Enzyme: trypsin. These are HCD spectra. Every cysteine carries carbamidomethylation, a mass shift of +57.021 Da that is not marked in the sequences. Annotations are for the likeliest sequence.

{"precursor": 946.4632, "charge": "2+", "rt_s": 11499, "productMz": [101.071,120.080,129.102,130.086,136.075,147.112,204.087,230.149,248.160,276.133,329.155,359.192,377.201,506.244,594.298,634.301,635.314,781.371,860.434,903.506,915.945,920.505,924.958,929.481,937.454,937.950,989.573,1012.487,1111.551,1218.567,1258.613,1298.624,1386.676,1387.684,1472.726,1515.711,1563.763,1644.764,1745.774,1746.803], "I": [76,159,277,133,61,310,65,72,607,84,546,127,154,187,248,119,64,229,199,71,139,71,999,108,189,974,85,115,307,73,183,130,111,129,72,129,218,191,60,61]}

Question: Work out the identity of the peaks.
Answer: 147.112 is y1; 248.160 is y2; 377.201 is y3; 506.244 is y4; 634.301 is y5; 781.371 is y6; 1298.624 is y11; 1563.763 is y14; 860.434 is y15^2; 329.155 is b2; 594.298 is b5; 1012.487 is b9; 1111.551 is b10; 1258.613 is b11; 1386.676 is b12; 1515.711 is b13; 1644.764 is b14; 129.102 is y1-18; 130.086 is y1-17; 230.149 is y2-18; 359.192 is y3-18; 937.454 is parent-18^2; 937.950 is parent-17^2; 276.133 is int FQ; 101.071 is imm Q; 120.080 is imm F; 1387.684 is b12 iso1

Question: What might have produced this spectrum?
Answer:
  (+43.01)-ERPPAPSSFVFQEETK | 99%

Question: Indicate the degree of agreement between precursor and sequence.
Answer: From the calculated m/z, 946.4629, an error of +0.3 ppm follows.

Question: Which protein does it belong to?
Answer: A-kinase anchor protein 12 (AKAP12, Q02952), residues 1219 to 1234.